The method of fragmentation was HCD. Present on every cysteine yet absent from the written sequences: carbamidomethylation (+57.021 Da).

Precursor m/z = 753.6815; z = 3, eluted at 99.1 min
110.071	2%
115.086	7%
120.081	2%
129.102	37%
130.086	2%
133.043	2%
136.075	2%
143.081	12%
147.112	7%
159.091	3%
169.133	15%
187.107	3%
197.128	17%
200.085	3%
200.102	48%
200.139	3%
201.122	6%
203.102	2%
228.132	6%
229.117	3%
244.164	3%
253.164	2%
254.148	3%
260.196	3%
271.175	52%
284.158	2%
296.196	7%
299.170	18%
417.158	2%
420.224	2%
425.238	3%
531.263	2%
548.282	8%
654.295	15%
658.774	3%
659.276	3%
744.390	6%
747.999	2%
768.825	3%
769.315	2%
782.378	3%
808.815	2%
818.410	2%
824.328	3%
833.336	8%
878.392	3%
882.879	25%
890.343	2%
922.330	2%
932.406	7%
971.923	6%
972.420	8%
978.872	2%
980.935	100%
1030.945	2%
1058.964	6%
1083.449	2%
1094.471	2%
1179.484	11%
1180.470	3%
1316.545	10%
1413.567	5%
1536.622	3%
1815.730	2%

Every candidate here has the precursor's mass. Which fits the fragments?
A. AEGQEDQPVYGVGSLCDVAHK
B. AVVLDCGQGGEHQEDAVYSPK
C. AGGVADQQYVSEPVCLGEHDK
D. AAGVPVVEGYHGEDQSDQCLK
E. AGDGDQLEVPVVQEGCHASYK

Pick D, AAGVPVVEGYHGEDQSDQCLK. The matched b and y ions number 1 for A, 2 for B, 2 for C, 18 for D and 1 for E.

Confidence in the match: high, 99%
Fragment matches: y17^2+ at 980.935, a4 at 271.175, b3 at 200.102, y1-H2O at 129.102, y15^2+ at 882.879, b4 at 299.170, int VP at 197.128, int VP-CO at 169.133, b2 at 143.081, y10 at 1179.484, y11 at 1316.545, y17-NH3^2+ at 972.420, y4 at 548.282, y14^2+ at 833.336, int VPV at 296.196, y1 at 147.112, a2 at 115.086, y16^2+ at 932.406, int VE-CO at 201.122, y17-H2O^2+ at 971.923, y19^2+ at 1058.964, int AGV at 228.132, int PVVE at 425.238, int VE at 229.117, y14-H2O^2+ at 824.328, y13^2+ at 768.825, y11^2+ isotope at 659.276, y7 at 878.392, int GVP at 254.148, y11^2+ at 658.774, y2 at 260.196, y13 at 1536.622, y1-NH3 at 130.086, H immonium at 110.071, y3 at 420.224, C(cam) immonium at 133.043, y4-NH3 at 531.263, Y immonium at 136.075, prec-NH3^3+ at 747.999